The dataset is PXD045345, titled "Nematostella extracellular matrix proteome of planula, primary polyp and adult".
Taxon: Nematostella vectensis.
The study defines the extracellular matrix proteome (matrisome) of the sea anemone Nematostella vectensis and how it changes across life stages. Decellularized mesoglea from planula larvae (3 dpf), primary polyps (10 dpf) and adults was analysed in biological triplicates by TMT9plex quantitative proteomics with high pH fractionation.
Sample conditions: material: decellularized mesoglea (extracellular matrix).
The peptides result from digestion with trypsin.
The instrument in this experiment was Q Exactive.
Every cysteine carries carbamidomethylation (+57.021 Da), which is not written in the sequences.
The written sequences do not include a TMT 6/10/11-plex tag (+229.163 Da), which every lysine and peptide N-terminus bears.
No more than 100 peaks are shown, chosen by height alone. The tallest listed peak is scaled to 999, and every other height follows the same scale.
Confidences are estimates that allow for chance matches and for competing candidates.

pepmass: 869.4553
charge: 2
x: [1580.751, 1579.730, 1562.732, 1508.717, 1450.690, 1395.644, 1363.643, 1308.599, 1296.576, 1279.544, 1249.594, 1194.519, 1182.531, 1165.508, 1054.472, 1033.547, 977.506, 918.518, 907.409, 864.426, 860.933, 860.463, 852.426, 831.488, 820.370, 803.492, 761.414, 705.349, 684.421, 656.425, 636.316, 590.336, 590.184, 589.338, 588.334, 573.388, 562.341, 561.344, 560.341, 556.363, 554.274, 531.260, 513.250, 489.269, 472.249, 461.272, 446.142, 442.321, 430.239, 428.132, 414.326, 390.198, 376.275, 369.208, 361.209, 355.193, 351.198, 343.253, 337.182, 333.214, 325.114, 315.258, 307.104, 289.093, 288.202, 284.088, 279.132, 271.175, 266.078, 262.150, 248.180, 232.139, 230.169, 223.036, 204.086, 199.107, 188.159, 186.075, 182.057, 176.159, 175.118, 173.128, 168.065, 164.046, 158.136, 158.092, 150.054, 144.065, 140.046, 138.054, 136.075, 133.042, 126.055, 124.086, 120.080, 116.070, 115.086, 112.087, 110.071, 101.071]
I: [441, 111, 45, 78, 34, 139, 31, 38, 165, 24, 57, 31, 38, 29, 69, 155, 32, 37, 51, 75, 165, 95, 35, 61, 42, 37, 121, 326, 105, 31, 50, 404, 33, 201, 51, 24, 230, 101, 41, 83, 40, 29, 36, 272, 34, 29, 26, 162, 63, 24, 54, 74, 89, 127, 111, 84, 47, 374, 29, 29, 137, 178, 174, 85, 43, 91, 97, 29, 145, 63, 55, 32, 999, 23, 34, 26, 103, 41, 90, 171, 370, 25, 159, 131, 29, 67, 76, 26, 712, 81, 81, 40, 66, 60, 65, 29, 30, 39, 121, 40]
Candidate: LVNQFSDSENSIR
Confidence in the match: firm
Modifications: only the fixed ones
Calculated monoisotopic mass: 1736.8896 Da
Share of listed intensity explained: 38%
Bond coverage: 9 of 12
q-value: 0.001
Protein match: Uncharacterized protein (NEMVEDRAFT_v1g207973, A7S7G4)
Protein's organism: Nematostella vectensis
Measured neutral mass: 1736.896 Da
Specificity: one end was not made by the enzyme
Annotated peaks: 101.071 Q immonium, 112.087 R-17 immonium, 120.080 F immonium, 158.092 y1-17, 175.118 y1, 230.169 tag ion, 271.175 y2-17, 288.202 y2, 315.258 a1, 343.253 b1, 414.326 a2, 442.321 b2, 472.249 y4-17, 556.363 b3, 656.425 a4, 684.421 b4, 705.349 y6, 803.492 a5, 820.370 y7, 831.488 b5, 860.933 prec-17(2+), 907.409 y8, 918.518 b6, 1033.547 b7, 1054.472 y9, 1165.508 y10-17, 1182.531 y10, 1279.544 y11-17, 1296.576 y11, 1395.644 y12, 1450.690 b11